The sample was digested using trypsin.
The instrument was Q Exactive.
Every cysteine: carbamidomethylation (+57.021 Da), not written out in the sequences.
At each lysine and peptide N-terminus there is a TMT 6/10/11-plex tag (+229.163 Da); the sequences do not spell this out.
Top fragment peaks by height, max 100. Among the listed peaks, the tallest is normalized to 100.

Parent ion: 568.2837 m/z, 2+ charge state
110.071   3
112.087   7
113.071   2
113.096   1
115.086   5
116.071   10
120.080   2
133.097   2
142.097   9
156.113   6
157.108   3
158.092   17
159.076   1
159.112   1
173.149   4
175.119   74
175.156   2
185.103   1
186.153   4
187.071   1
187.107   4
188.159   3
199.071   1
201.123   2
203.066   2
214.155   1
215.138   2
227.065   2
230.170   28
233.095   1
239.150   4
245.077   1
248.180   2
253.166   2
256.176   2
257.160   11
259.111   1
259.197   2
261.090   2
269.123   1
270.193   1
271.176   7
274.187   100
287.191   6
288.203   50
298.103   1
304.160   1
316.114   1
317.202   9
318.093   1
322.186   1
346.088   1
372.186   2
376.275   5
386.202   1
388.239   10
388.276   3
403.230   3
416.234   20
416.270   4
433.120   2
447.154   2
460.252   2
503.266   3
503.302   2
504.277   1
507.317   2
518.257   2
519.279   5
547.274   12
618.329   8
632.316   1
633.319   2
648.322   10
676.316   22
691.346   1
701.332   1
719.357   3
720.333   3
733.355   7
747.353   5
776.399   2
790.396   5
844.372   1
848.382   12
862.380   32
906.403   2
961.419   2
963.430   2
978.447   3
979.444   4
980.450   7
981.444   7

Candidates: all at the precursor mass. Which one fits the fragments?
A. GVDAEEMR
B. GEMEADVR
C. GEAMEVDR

B, which is GEMEADVR.

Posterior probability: 99%
Fragment ions: R-NH3 immonium 112.087, y1-H2O 157.108, y1-NH3 158.092, int AD-CO 159.076, y1 175.119, int AD 187.071, tag ion 230.170, int EM-CO 233.095, y2-H2O 256.176, y2-NH3 257.160, a1 259.197, int EM 261.090, y2 274.187, b1 287.191, int EAD-H2O 298.103, int EAD 316.114, y3-NH3 372.186, a2 388.239, b2 416.234, int MEAD 447.154, y4 460.252, a3 519.279, b3 547.274, a4 648.322, b4 676.316, a5 719.357, y6 720.333, b5 747.353, b6-H2O 844.372, b6 862.380